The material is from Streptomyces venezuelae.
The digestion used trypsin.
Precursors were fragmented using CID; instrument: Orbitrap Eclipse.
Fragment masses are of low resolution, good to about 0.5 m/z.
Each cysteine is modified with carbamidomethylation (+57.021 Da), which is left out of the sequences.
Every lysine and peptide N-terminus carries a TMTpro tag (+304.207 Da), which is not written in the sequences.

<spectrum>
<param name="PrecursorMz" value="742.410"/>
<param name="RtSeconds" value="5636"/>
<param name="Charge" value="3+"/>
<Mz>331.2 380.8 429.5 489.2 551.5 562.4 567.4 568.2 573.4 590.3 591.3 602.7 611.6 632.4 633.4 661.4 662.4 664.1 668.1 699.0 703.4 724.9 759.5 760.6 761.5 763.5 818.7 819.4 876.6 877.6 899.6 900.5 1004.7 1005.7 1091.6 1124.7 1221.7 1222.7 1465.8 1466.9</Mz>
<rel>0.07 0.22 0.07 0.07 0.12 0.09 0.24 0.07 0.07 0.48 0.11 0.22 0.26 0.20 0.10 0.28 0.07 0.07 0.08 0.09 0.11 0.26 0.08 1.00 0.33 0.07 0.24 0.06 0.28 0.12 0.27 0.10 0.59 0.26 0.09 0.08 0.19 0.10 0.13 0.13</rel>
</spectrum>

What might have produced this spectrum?
EQVVPFPPQPVITQDNL
Confidence: 99%

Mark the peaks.
331.2 b3(2+); 380.8 b4(2+); 429.5 b5(2+); 489.2 y4; 551.5 b7(2+); 562.4 b2; 573.4 y5-NH3; 590.3 y5; 591.3 y5+i; 661.4 b3; 662.4 b3+i; 664.1 b9(2+); 703.4 y6; 760.6 b4; 761.5 b4+i; 818.7 b12(2+); 899.6 y8; 900.5 y8+i; 1004.7 b6; 1005.7 b6+i; 1124.7 y10; 1221.7 y11; 1222.7 y11+i; 1465.8 y13; 1466.9 y13+i

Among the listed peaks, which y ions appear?
y4, y5, y6, y8, y10, y11 and y13.

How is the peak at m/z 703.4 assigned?
The peak at m/z 703.4 comes from y6, that is, the last 6 residues (ITQDNL), charge 1+.